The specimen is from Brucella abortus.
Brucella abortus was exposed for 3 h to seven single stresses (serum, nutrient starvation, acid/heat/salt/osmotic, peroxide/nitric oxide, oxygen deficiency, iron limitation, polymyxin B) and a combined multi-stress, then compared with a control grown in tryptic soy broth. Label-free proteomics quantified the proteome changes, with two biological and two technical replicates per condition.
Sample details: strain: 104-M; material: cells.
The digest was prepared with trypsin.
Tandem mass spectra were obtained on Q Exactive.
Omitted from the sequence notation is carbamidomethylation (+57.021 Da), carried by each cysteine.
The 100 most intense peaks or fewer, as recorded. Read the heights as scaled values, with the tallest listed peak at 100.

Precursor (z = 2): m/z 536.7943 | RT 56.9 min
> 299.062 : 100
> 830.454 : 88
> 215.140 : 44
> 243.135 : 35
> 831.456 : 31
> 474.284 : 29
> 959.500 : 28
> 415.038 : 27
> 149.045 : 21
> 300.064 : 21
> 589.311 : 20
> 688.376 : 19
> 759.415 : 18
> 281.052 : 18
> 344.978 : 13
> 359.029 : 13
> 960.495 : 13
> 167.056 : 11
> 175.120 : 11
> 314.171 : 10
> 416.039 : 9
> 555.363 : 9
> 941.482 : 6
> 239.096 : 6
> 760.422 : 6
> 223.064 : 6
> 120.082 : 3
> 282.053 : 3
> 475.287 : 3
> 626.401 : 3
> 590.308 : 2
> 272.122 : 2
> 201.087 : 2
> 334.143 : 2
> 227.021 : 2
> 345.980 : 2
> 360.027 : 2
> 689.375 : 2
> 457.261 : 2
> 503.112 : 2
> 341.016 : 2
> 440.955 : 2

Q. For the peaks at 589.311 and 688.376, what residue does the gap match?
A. It works out to 99.065, which fits valine (V) (residue mass 99.068).

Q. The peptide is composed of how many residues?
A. Length: 9 residues.

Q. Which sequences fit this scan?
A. IEAAVDWLR
ID confidence: 0.99

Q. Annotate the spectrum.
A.
175.120 y1
474.284 y3
589.311 y4
688.376 y5
759.415 y6
830.454 y7
959.500 y8
243.135 b2
314.171 b3
457.261 y3-NH3
941.482 y8-H2O
215.140 a2
201.087 EA internal
272.122 EAA internal
475.287 y3 isotope
689.375 y5 isotope
760.422 y6 isotope
831.456 y7 isotope
960.495 y8 isotope